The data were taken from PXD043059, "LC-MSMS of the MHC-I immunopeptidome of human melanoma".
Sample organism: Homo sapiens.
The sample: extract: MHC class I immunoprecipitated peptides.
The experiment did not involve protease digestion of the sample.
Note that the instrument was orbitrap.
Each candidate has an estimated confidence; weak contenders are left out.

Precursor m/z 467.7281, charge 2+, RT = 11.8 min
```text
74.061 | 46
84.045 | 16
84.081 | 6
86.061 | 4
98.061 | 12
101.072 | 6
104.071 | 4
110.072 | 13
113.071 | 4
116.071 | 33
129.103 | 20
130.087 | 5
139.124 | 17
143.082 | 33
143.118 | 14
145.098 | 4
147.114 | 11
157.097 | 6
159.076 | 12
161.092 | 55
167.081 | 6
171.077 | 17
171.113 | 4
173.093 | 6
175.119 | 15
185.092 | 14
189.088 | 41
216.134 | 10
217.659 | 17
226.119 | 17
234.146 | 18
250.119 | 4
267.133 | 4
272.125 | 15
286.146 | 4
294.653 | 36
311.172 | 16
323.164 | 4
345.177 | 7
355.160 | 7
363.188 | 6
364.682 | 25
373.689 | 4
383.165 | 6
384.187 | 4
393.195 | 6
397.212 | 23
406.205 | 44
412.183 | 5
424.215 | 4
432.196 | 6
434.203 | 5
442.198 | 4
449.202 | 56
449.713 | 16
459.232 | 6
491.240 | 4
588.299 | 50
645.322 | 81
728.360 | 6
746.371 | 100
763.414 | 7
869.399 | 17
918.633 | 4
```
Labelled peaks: {"147.114": "y1", "234.146": "y2", "363.188": "y3", "588.299": "y5", "294.653": "y5^2+", "645.322": "y6", "323.164": "y6^2+", "746.371": "y7", "373.689": "y7^2+", "424.215": "y8^2+", "189.088": "b2", "129.103": "y1-H2O", "130.087": "y1-NH3", "216.134": "y2-H2O", "345.177": "y3-H2O", "728.360": "y7-H2O", "364.682": "y7-H2O^2+", "171.077": "b2-H2O", "272.125": "b3-H2O", "161.092": "a2", "159.076": "TG internal", "226.119": "PQ internal", "355.160": "PQE internal", "384.187": "TGPQ internal", "412.183": "GPQE internal", "442.198": "PQES internal", "74.061": "Imm-T", "84.045": "Imm-E-H2O", "84.081": "Imm-K-NH3", "101.072": "Imm-Q"}
Top hit: STTGPQESK, near certain
Precursor mass error: +1.4 ppm; Bonds covered: 7 of 8; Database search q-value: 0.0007; Protein match: AT-rich interactive domain-containing protein 5B (ARID5B, Q14865); Species: Homo sapiens; Observed mass: 933.442 Da